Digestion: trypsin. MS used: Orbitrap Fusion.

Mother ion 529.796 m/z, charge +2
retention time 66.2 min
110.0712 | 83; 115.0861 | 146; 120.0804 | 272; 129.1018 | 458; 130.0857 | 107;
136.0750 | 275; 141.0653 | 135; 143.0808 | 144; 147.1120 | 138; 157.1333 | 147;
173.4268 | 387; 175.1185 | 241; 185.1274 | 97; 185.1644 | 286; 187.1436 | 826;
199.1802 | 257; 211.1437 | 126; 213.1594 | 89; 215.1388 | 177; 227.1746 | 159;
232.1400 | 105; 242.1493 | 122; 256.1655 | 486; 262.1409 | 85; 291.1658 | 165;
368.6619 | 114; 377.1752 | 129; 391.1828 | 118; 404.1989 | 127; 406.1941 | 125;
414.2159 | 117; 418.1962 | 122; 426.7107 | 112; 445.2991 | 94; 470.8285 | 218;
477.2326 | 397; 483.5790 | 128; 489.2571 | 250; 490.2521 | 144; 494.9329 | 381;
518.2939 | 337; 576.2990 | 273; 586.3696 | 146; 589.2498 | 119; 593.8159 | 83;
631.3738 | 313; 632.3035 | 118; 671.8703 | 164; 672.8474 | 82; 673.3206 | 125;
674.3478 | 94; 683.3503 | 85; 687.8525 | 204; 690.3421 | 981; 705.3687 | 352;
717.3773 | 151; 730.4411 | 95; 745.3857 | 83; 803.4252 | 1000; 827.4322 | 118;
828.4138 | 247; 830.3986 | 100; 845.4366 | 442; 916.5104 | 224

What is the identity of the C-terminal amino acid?
It is lysine (K).

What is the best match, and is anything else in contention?
AAILNVADSGK
P(correct): 99%

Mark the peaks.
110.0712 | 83 unknown; 115.0861 | 146 a2; 120.0804 | 272 unknown; 129.1018 | 458 y1-H2O; 130.0857 | 107 y1-NH3;
136.0750 | 275 unknown; 141.0653 | 135 unknown; 143.0808 | 144 b2; 147.1120 | 138 y1; 157.1333 | 147 unknown;
173.4268 | 387 unknown; 175.1185 | 241 unknown; 185.1274 | 97 unknown; 185.1644 | 286 unknown; 187.1436 | 826 unknown;
199.1802 | 257 unknown; 211.1437 | 126 unknown; 213.1594 | 89 unknown; 215.1388 | 177 unknown; 227.1746 | 159 unknown;
232.1400 | 105 unknown; 242.1493 | 122 unknown; 256.1655 | 486 b3; 262.1409 | 85 unknown; 291.1658 | 165 y3;
368.6619 | 114 unknown; 377.1752 | 129 unknown; 391.1828 | 118 unknown; 404.1989 | 127 unknown; 406.1941 | 125 y4;
414.2159 | 117 unknown; 418.1962 | 122 unknown; 426.7107 | 112 unknown; 445.2991 | 94 unknown; 470.8285 | 218 unknown;
477.2326 | 397 y5; 483.5790 | 128 unknown; 489.2571 | 250 unknown; 490.2521 | 144 unknown; 494.9329 | 381 unknown;
518.2939 | 337 unknown; 576.2990 | 273 y6; 586.3696 | 146 unknown; 589.2498 | 119 unknown; 593.8159 | 83 unknown;
631.3738 | 313 unknown; 632.3035 | 118 unknown; 671.8703 | 164 unknown; 672.8474 | 82 unknown; 673.3206 | 125 y7-NH3;
674.3478 | 94 unknown; 683.3503 | 85 unknown; 687.8525 | 204 unknown; 690.3421 | 981 y7; 705.3687 | 352 unknown;
717.3773 | 151 unknown; 730.4411 | 95 unknown; 745.3857 | 83 unknown; 803.4252 | 1000 y8; 827.4322 | 118 unknown;
828.4138 | 247 unknown; 830.3986 | 100 unknown; 845.4366 | 442 unknown; 916.5104 | 224 y9

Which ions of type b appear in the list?
b2 and b3.